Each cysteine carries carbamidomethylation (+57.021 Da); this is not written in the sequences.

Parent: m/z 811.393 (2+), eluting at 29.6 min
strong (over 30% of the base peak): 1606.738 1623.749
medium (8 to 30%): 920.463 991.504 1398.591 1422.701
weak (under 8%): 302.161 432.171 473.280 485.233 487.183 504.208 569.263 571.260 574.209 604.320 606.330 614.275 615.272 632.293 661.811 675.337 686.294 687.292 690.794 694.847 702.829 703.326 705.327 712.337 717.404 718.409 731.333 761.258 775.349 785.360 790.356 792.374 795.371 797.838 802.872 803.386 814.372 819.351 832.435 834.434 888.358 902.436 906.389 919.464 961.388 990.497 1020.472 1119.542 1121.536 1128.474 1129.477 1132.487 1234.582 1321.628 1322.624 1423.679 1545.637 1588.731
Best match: SITSNEASDLMGQIR
Chance of being right: 0.99
Alternatives: none found
Mods: none
Elemental formula: C65H112N20O26S
Calculated mass: 1620.7777 Da
Explained intensity: 17%
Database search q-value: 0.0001
Protein match: H/ACA ribonucleoprotein complex subunit 2 (PDIGIT_LOCUS5732, A0A9W4UDF6)
Precursor neutral mass: 1620.771 Da
Marked peaks: 473.280: y4+, 485.233: b5-H2O+, 604.320: y5+, 614.275: b6-H2O+, 632.293: b6+, 686.294: b7-NH3+, 702.829: y13-NH3++, 703.326: b7+, 717.404: y6+, 790.356: b8+, 802.872: p-NH3++, 832.435: y7+, 888.358: b9-NH3+, 902.436: y8-NH3+, 919.464: y8+, 990.497: y9+, 1119.542: y10+, 1132.487: b11-NH3+

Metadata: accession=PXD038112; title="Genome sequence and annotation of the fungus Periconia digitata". Sample: Periconia digitata. The sample: strain: Y3 (CNCM I-4278); material: mycelium. Proteolytic enzyme: trypsin. Data were collected on timsTOF Pro.